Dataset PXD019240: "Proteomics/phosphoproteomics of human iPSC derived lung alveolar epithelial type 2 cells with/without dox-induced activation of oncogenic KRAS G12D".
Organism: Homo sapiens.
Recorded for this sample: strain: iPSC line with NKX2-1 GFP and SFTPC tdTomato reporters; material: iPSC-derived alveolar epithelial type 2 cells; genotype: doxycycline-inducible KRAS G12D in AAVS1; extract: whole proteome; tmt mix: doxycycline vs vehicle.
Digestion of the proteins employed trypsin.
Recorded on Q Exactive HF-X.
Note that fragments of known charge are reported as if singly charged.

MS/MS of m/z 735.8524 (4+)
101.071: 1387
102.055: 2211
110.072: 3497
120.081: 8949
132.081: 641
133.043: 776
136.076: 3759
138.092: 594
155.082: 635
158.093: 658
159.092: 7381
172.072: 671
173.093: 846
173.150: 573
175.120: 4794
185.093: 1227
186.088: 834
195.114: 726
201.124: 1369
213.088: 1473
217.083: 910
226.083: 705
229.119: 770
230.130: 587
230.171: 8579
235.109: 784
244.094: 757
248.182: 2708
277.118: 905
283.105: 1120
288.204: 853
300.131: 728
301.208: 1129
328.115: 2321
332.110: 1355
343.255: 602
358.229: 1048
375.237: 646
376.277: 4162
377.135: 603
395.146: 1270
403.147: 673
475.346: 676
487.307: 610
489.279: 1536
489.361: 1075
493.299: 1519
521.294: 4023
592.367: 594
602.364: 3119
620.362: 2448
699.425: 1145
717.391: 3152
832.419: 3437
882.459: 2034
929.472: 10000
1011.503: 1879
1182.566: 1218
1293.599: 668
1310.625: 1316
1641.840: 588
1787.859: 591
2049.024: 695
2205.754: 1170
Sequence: [TMT6plex]-AGYVDFENGQWATDDIPDDLNSIR
Estimated confidence: high
Lower-ranked matches: none in contention
Formula: C126[13C]4H191N32[15N]O45 | Mass error: +1.0 ppm | Bonds covered: 16 of 23 | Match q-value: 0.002 | Taxon: Homo sapiens | Measured neutral mass: 2939.380 Da
Fragment matches:
929.47: y8
120.08: immonium F
230.17: intact tag
159.09: immonium W
175.12: y1
521.29: b3
136.08: immonium Y
832.42: y7
717.39: y6
602.36: y5
620.36: b4
328.12: internal PDD
102.06: immonium E
882.46: b6
1011.50: b7
489.28: y4
493.30: a3
213.09: internal PD
101.07: immonium Q
201.12: internal SI
332.11: internal TDD
1310.63: b10
185.09: internal PD-CO
1182.57: b9
301.21: b1
358.23: b2
217.08: internal TD
277.12: internal FE
288.20: y2
173.09: internal AT
186.09: internal GQ
229.12: internal DI
244.09: internal EN
300.13: internal NGQ
226.08: internal EN-H2O
403.15: internal ATDD
172.07: internal NG
1293.60: b10-NH3
158.09: y1-NH3
375.24: y3
155.08: internal AT-H2O
592.37: a4